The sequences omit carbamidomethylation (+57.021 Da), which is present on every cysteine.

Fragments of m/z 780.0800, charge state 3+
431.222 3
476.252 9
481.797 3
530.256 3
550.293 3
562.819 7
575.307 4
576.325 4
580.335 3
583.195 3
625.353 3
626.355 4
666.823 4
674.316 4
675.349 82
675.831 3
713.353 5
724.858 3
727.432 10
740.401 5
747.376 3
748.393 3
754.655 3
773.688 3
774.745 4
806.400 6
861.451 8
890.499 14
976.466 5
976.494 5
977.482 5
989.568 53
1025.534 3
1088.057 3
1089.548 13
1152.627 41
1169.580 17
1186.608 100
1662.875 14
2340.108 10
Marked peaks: [(476.252, "y4"), (575.307, "y5"), (861.451, "y8"), (431.222, "y8^2+"), (976.466, "y9"), (1089.548, "y10"), (1186.608, "y11"), (675.349, "y12^2+"), (806.400, "y14^2+"), (727.432, "b7"), (890.499, "b8"), (989.568, "b9"), (1152.627, "b10"), (625.353, "b11^2+"), (1662.875, "b15"), (1169.580, "y11-NH3"), (666.823, "y12-NH3^2+"), (1088.057, "b20-NH3^2+")]
Sequences that fit:
#1 KPTLSSLYVYPLDNATVNQSK (very strong, 99%)
Mods: none | Elemental formula: C105H168N26O34 | Theoretical neutral mass: 2337.2216 Da | Matched intensity: 82%

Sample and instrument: The material is from Flavobacterium johnsoniae. The sample was digested using trypsin. Instrument = timsTOF Pro.